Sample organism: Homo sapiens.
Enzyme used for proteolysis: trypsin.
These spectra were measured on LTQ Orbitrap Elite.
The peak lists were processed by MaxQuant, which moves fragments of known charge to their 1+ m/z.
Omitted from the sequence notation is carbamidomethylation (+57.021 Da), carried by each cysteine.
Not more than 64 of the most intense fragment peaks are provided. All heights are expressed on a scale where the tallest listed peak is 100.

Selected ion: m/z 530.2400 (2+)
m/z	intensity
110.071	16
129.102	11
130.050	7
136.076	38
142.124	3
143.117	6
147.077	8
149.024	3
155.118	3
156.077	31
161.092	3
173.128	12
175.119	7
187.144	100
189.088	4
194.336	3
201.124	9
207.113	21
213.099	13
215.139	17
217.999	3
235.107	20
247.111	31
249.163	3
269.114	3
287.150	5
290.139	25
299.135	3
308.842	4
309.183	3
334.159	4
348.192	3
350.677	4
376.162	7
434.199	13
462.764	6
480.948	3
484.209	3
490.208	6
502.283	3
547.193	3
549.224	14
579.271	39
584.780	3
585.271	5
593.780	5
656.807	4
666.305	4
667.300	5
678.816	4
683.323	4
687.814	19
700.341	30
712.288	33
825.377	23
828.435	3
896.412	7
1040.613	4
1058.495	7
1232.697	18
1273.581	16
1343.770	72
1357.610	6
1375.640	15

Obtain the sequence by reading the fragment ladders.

Precursor neutral mass is 1058.465 Da (m/z 530.2400, charge state 2+).

The y ions, taken from the C-terminus, build up from water plus a proton (19.018):
y1 175.119: +156.101 = R
y 434.199: +259.080 = tentatively C(+57.02) + V, or M + Q, order unknown
y 549.224: +115.025 = D
y 712.288: +163.064 = Y
y 825.377: +113.089 = L/I
y 896.412: +71.035 = A
Going from the last y ion to the whole peptide (MH+): 163.06 = Y

Stepping through the b ions from the N-terminus, beginning from a proton (1.007):
b2 235.107: +234.100 = tentatively A + Y, or F + S, or H + P, order unknown
b3 348.192: +113.085 = L/I

Result: YALYD[259.080 Da]R, incomplete where a mass is shown. Mass does not tell L from I, so L stands for either.

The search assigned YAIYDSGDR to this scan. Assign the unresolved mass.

259.080: SGD, 259.080 by calculation
Its calculated mass is 1058.467 Da, and the precursor gives 1058.465.

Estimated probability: 99%
Explained peaks: y_1 +R (175.119), y_4 +SGD (434.199), y_5 +D (549.224), y_6 +Y (712.288), y_7 +I (825.377), y_8 +A (896.412), b_2 +YA (235.107), b_3 +I (348.192), a_2 (207.113), immonium Y (136.076)